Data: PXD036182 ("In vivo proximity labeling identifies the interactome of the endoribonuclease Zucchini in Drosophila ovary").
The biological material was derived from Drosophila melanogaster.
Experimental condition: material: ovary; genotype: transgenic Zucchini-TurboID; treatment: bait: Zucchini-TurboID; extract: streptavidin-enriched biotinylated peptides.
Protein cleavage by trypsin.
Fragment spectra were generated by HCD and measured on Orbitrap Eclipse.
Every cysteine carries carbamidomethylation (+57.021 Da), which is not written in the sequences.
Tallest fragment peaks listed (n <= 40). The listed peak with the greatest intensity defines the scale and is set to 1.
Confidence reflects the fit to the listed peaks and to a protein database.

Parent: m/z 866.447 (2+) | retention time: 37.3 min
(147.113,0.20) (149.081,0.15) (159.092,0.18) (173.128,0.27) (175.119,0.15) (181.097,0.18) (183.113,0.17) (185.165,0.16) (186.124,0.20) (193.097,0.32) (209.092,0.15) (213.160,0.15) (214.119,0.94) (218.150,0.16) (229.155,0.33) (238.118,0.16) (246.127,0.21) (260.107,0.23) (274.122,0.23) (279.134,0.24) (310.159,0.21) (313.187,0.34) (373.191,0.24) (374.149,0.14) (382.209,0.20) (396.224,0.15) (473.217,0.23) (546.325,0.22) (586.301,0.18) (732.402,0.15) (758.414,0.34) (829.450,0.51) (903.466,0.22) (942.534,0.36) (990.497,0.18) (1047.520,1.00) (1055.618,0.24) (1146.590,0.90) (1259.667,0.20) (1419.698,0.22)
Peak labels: 147.113 y1 | 159.092 immonium W | 185.165 int. IV-CO | 186.124 a2 | 213.160 int. IV | 214.119 b2 | 218.150 y2 | 246.127 int. CI-CO | 260.107 int. VC | 274.122 int. CI | 313.187 b3 | 373.191 int. VCI | 374.149 int. NVC | 473.217 b4 | 546.325 y6 | 586.301 b5 | 732.402 y7 | 903.466 y9 | 990.497 y10 | 1047.520 y11 | 1146.590 y12 | 1259.667 y13 | 1419.698 y14
Candidate peptides: {"VNVCIVGSGNWGSAIAK": "confident, 99%"}
PTMs: only the fixed ones
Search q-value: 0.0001
Source protein: Glycerol-3-phosphate dehydrogenase [NAD(+)], cytoplasmic (Gpdh1, P13706)
Protein positions: 5-21